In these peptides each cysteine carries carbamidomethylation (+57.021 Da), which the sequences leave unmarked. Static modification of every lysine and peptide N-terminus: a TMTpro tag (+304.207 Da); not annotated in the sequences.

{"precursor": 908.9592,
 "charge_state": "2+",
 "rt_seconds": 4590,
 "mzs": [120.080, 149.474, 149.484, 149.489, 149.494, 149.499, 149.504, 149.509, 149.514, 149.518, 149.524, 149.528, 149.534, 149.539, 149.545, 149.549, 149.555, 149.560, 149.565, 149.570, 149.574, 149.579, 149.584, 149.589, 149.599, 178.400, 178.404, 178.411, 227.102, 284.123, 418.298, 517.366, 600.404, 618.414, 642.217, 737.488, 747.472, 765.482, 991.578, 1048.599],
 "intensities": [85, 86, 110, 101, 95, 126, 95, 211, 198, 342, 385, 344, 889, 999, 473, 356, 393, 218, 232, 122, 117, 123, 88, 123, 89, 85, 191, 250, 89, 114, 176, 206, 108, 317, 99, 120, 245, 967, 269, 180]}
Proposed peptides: {"LVTFPEGCESVAGF": 0.85}
Elemental formula: C76[13C]7H126N16[15N]2O25S
Calculated mass: 1815.9038 Da
Organism: Homo sapiens
Measured neutral mass: 1815.904 Da
Order taken from the database: P5-E6, C8-F14
What each peak is:
* 120.080 = immonium F
* 284.123 = internal-PEG
* 418.298 = b1+
* 517.366 = b2+
* 600.404 = b3-H2O+
* 618.414 = b3+
* 737.488 = a4+
* 747.472 = b4-H2O+
* 765.482 = b4+
* 991.578 = b6+
* 1048.599 = b7+

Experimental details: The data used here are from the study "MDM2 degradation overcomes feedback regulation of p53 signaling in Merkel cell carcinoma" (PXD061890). The sample material stems from Homo sapiens. Protease used: trypsin. Mass spectrometer: Orbitrap Fusion Lumos. Fragmentation method: HCD.